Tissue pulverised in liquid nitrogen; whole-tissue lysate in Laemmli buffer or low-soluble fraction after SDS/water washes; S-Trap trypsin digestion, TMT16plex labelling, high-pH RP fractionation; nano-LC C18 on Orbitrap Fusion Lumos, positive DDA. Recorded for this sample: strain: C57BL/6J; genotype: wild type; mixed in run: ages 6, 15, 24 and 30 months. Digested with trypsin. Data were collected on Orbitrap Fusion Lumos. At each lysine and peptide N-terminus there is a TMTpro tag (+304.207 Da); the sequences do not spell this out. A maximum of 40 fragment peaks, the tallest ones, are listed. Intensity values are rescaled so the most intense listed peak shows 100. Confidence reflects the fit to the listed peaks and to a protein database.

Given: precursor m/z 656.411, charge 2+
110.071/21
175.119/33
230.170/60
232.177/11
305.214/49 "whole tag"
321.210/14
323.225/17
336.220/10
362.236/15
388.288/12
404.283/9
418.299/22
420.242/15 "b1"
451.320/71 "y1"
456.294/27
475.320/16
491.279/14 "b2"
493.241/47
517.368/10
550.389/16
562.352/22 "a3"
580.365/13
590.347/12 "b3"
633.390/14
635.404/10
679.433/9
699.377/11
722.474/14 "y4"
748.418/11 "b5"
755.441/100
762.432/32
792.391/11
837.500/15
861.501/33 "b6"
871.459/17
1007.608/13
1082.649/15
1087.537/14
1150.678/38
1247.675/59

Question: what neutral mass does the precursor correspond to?
By the relation M = (m/z − 1.00728) × 2, M is 1310.807 Da.

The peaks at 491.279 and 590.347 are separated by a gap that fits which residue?
Taking the difference yields 99.068, in agreement with valine (V), residue mass 99.068.

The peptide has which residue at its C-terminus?
Lysine, i.e. K.

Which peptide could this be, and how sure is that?
* DAVGTLK - 95%

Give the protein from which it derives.
Lysine-specific demethylase 3B (Kdm3b, Q6ZPY7), residues 1747 to 1753.

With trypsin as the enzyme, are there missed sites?
None.

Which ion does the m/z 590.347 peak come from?
The peak at m/z 590.347 comes from b3, that is, the first 3 residues (DAV), charge 1+.

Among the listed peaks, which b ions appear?
b1, b2, b3, b5 and b6.